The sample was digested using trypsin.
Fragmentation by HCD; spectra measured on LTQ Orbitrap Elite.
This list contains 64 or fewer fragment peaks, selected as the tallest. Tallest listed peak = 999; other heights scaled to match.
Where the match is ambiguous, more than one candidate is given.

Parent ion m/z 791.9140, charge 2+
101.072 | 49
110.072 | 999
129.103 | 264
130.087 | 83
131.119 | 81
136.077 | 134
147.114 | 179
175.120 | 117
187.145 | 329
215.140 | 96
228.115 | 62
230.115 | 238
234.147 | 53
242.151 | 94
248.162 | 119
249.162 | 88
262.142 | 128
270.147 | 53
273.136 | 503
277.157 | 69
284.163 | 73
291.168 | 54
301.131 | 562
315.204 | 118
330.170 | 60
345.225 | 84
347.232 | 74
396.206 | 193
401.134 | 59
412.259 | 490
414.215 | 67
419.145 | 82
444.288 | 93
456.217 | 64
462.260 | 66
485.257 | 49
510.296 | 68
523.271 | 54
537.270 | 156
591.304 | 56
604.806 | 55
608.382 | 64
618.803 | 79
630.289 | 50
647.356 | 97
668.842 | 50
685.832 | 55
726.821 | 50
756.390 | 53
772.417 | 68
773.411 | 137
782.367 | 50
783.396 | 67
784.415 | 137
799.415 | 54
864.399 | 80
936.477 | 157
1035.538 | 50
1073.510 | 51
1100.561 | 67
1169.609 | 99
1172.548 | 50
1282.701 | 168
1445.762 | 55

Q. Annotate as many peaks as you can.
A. immonium H at 110.07; b2 at 301.13; a2 at 273.14; y1-H2O at 129.10; b3-H2O at 396.21; y1 at 147.11; y11 at 1282.70; b8 at 936.48; b9^2+ at 537.27; y6 at 784.42; immonium Y at 136.08; y2 at 248.16; y10 at 1169.61; y5 at 647.36; YL-CO internal at 249.16; y1-NH3 at 130.09; b10^2+ at 618.80; y3 at 347.23; YL internal at 277.16; y4 at 510.30; b3 at 414.22; prec-NH3^2+ at 783.40; y12 at 1445.76; b7 at 799.42; b4 at 485.26

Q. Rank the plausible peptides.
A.
#1 HYLANTVHHYVTK, 0.99

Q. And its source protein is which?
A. Tubulin tyrosine ligase (CAALFM_C401730CA, A0A1D8PLC3), residues 395 to 407.

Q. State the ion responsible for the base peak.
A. The peak at m/z 110.072 comes from immonium H, that is, the immonium ion of histidine.

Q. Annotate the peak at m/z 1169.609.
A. The identity of the m/z 1169.609 peak is y10: the last 10 residues (ANTVHHYVTK), charge 1+.